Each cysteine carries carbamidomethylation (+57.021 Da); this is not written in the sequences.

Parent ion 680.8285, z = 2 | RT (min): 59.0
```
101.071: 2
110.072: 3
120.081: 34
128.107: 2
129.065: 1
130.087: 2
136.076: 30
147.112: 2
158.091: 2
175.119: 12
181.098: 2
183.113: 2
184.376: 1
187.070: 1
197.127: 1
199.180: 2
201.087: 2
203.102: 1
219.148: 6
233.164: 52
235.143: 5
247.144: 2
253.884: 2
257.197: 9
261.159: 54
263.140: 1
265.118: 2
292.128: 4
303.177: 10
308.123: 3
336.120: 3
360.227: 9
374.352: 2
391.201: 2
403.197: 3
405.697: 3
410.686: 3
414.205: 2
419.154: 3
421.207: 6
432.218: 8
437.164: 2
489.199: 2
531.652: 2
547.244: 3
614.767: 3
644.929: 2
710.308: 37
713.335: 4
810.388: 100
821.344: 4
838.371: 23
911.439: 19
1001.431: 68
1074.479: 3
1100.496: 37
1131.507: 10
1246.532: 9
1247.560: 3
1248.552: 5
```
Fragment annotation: 175.119 = y1+ | 303.177 = y2+ | 432.218 = y3+ | 547.244 = y4+ | 710.308 = y5+ | 838.371 = y6+ | 1001.431 = y7+ | 1100.496 = y8+ | 1247.560 = y9+ | 261.159 = b2+ | 360.227 = b3+ | 158.091 = y1-NH3+ | 414.205 = y3-H2O+ | 821.344 = y6-NH3+ | 410.686 = y6-H2O++ | 233.164 = a2+ | 219.148 = internal-FV-CO | 235.143 = internal-VY-CO | 247.144 = internal-FV | 263.140 = internal-VY | 292.128 = internal-YQ | 101.071 = Imm-Q | 120.081 = Imm-F | 136.076 = Imm-Y
Plausible peptides:
* LFVYQYDEQR, probability 0.99
Formula: C63H89N15O19
Calculated mass: 1359.6459 Da
Share of listed intensity explained: 65%
Bonds covered: 9 of 9
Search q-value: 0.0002
Protein match: AT05261p (CG31652, Q58CJ1)
Species: Drosophila melanogaster
Residues whose order the peaks leave open: none

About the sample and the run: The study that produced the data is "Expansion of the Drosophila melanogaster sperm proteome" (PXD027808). The sample was taken from Drosophila melanogaster. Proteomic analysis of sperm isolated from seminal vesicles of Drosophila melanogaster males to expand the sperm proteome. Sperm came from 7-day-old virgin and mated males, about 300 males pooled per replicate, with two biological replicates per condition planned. Sample conditions: strain: w1118; material: sperm from seminal vesicles; time: 7 days old; medium: cornmeal medium. Peptides were produced with trypsin as the protease. Instrument = Q Exactive.